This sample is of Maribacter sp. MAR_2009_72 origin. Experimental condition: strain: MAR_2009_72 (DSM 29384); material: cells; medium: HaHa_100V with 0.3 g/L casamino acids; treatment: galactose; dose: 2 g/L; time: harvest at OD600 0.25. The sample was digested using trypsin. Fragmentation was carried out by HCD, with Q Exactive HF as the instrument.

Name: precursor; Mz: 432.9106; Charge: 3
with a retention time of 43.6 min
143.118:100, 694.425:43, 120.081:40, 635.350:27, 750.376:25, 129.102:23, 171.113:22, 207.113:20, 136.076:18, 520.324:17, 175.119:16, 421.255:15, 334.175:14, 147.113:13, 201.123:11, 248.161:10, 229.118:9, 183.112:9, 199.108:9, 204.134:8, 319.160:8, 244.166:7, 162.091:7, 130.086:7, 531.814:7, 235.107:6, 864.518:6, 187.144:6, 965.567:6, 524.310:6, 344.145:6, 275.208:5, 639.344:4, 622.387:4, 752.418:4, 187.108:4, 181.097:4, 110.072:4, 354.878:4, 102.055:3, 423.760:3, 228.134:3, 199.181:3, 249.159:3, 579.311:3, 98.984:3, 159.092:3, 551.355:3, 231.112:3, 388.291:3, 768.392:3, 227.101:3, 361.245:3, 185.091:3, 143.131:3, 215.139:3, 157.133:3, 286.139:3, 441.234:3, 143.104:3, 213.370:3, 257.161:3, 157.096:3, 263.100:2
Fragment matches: 120.08 = F immonium; 129.10 = y1-H2O; 207.11 = a2; 136.08 = Y immonium; 147.11 = y1; 130.09 = y1-NH3; 531.81 = y9(2+); 235.11 = b2; 864.52 = y7; 965.57 = y8; 275.21 = y2; 622.39 = y5; 354.88 = y9(3+); 102.06 = E immonium; 423.76 = y7-H2O(2+); 551.36 = y4; 388.29 = y3; 286.14 = int(SPT); 441.23 = int(PTIE)
Hits: {"FSPTIEAYIKK": "very strong"}
Chemical formula: C62H97N13O17 | Bond coverage: 8 of 10 | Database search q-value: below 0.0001 | Precursor neutral mass: 1295.710 Da | Order taken from the database: F1-S2, I5-E6